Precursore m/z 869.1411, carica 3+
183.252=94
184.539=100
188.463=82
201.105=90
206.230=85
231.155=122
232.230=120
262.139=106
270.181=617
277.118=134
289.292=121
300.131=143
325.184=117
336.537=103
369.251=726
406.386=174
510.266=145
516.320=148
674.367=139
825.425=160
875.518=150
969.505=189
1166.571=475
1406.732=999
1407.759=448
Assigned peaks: no ion series assigned
Hits: unidentified
Neutral mass: 2604.401 Da

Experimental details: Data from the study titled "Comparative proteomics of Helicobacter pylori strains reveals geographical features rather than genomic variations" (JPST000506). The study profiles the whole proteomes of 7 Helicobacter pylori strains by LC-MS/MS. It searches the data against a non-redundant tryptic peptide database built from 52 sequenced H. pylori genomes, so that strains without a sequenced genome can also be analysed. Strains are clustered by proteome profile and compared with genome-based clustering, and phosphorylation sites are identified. Sample conditions: organism: Helicobacter pylori. Proteins were proteolysed with trypsin.